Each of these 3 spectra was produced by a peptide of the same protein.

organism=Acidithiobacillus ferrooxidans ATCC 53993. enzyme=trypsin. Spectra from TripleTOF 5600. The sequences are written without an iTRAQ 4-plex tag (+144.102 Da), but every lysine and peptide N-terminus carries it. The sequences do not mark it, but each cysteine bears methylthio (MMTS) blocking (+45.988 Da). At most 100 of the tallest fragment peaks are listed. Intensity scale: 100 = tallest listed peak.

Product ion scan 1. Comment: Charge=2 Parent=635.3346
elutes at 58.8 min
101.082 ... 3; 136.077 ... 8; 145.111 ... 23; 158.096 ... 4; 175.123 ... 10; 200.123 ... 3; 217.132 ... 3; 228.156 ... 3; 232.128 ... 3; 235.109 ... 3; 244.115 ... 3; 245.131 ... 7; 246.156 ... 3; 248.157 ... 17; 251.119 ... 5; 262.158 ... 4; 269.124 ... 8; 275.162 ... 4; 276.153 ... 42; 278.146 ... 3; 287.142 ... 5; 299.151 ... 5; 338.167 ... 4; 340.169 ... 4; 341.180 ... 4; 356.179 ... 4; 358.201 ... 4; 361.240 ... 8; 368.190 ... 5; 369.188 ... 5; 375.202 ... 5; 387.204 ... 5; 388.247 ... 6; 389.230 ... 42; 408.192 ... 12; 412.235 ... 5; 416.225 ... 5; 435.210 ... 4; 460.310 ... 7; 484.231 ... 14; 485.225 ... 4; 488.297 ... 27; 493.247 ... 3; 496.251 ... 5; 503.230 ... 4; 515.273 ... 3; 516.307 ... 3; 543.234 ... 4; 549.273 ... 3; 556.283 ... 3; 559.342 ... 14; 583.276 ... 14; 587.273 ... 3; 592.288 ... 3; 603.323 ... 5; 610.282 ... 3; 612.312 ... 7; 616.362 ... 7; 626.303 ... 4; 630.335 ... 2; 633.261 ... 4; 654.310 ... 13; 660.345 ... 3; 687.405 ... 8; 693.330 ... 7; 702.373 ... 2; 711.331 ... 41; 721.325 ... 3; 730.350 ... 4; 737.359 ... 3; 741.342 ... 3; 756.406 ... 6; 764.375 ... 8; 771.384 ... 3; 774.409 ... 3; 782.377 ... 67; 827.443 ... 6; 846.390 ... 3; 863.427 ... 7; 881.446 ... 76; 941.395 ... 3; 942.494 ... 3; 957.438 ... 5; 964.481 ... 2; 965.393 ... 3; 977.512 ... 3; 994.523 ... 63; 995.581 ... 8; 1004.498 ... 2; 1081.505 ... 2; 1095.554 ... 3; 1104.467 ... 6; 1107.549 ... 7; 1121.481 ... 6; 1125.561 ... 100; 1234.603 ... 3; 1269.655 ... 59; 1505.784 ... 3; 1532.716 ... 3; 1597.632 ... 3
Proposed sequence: MIVAGASAYSR [secure, 99%]
Matched peaks: 136.077: imm(Y); 235.109: internal-AY; 248.157: a1; 276.153: b1; 356.179: y7^2; 361.240: a2; 389.230: b2; 408.192: y3-17; 460.310: a3; 488.297: b3; 496.251: y4; 559.342: b4; 583.276: y5; 616.362: b5; 654.310: y6; 687.405: b6; 693.330: y7-18; 711.331: y7; 756.406: b7-18; 764.375: y8-18; 782.377: y8; 827.443: b8-18; 863.427: y9-18; 881.446: y9; 977.512: y10-17; 994.523: y10; 1095.554: b10

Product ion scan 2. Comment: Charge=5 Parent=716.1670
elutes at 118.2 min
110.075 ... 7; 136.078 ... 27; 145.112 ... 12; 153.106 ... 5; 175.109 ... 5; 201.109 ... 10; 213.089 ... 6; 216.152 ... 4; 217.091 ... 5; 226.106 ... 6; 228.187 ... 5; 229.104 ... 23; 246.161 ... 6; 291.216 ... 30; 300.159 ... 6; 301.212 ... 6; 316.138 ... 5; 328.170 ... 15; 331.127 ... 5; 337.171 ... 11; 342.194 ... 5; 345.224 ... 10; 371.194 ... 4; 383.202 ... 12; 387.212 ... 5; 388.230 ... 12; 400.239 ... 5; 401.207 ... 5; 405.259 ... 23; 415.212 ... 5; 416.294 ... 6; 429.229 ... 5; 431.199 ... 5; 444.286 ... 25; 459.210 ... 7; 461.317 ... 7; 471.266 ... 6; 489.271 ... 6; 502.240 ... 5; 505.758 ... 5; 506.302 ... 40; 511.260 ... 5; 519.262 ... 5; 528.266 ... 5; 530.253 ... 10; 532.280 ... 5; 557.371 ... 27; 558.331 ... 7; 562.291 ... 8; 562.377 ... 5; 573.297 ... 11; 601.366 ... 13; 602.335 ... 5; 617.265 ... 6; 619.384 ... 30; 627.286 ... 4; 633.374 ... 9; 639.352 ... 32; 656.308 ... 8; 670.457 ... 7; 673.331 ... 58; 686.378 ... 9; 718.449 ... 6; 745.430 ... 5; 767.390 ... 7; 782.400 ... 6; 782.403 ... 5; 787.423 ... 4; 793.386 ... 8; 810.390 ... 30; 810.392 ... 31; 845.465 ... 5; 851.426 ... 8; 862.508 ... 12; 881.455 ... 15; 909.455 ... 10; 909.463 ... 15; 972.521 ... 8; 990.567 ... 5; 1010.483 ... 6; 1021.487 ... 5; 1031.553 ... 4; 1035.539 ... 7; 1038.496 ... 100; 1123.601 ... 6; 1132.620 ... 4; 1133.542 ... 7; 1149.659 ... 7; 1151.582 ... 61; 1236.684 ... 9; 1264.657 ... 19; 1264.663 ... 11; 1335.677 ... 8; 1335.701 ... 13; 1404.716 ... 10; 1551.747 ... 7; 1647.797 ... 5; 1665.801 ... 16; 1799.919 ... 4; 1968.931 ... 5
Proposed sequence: RQEDHVELIASENYASPMVMAAQGSVLTNK [secure, 99%]
Matched peaks: 136.078: imm(Y); 291.216: y1; 301.212: b1; 328.170: b4-18^2; 337.171: b4^2; 388.230: y2-17; 405.259: y2; 459.210: internal-PMVM; 489.271: y3-17; 506.302: y3; 601.366: y4-18; 619.384: y4; 656.308: b4-17; 673.331: b4; 718.449: y5; 767.390: b12-18^2; 782.400: a5; 787.423: y14-17^2; 810.392: b5; 845.465: y7-17; 862.508: y7; 909.463: b6; 990.567: y8; 1021.487: b7-17; 1038.496: b7; 1132.620: y10; 1151.582: b8; 1264.663: b9; 1335.701: b10; 1404.716: b11-18; 1551.747: b12; 1647.797: b13-18; 1665.801: b13; 1968.931: b16-18

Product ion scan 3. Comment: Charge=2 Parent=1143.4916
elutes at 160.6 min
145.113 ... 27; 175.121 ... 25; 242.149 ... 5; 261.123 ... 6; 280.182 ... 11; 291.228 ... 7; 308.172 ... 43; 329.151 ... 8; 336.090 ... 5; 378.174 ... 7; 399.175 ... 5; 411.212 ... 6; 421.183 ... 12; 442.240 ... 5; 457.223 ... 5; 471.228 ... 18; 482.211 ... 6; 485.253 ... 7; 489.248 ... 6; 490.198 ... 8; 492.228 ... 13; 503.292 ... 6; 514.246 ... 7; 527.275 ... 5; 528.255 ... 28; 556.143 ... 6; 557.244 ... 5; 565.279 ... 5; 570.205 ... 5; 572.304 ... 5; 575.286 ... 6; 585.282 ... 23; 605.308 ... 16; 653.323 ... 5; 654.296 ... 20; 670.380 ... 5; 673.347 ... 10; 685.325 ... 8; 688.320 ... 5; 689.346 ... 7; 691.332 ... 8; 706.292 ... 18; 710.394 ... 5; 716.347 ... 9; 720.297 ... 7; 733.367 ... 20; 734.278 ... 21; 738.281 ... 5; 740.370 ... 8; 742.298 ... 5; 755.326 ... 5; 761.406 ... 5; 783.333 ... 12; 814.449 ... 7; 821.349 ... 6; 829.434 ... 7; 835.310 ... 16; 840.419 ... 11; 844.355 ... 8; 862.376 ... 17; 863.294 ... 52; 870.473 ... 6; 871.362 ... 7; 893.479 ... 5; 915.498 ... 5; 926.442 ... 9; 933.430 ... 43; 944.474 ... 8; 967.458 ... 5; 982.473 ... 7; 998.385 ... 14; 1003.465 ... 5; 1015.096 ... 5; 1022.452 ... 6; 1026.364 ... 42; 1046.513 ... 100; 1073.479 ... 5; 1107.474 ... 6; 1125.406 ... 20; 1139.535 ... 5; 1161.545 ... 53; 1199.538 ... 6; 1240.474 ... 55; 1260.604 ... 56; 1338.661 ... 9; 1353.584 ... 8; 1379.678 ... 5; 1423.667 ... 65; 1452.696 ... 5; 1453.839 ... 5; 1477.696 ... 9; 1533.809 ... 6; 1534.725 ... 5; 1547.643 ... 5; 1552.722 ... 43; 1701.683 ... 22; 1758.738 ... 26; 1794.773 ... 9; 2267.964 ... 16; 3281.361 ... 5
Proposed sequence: YYGGCEYVDIAEQLAMDR [secure, 99%]
Matched peaks: 175.121: y1; 242.149: internal-QL; 280.182: a1; 308.172: b1; 421.183: y3; 471.228: b2; 492.228: y4; 528.255: b3; 585.282: b4; 605.308: y5; 716.347: y6-17; 733.367: y6; 734.278: b5; 871.362: y15-17^2; 933.430: y8; 998.385: a7; 1026.364: b7; 1046.513: y9; 1161.545: y10; 1240.474: b9; 1260.604: y11; 1353.584: b10; 1423.667: y12; 1534.725: y13-18; 1552.722: y13; 1758.738: y15; 1794.773: b14

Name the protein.
Serine hydroxymethyltransferase (glyA, B5ELV3).

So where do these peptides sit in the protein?
RQEDHVELIASENYASPMVMAAQGSVLTNK (25-54), YYGGCEYVDIAEQLAMDR (64-81), MIVAGASAYSR (170-180).

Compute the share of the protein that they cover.
The covered part amounts to 59 of 414 residues (14%).